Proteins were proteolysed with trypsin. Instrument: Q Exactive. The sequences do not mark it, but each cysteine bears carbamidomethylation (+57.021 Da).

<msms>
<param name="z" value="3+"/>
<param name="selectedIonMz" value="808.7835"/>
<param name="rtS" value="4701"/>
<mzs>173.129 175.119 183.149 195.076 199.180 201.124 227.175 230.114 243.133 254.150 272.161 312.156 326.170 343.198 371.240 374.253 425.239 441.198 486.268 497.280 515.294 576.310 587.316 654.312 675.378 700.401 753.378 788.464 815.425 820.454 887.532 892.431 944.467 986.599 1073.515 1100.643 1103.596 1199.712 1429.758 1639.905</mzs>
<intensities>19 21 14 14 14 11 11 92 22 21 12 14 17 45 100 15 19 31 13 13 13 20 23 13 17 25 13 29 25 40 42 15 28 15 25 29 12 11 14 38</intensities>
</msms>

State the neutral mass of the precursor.
A neutral mass of 2423.329 Da follows from (m/z − 1.00728) × 3.

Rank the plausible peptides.
1. TQLIESIPLDDVNVVLVSDKAR (0.99)

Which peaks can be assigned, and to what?
b2	230.11
b3	343.20
y8	887.53
y15++	820.45
y15	1639.91
int. PLDD	441.20
y7	788.46
y10	1100.64
int. IE	243.13
y1	175.12
y5	576.31
int. SI-CO	173.13
y6	675.38
b3-NH3	326.17
y3	374.25
y9	986.60
int. LI-CO	199.18
y13	1429.76
int. PLDDVN	654.31
y11	1199.71
int. SI	201.12
int. LI	227.18

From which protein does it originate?
Uncharacterized protein (DPMN_026635, A0A9D4LRI0), residues 168 to 189.

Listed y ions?
y1, y3, y5, y6, y7, y8, y9, y10, y11, y13 and y15.

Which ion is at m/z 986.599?
The peak at m/z 986.599 is the ion y9, which here means the last 9 residues (VVLVSDKAR), charge 1+.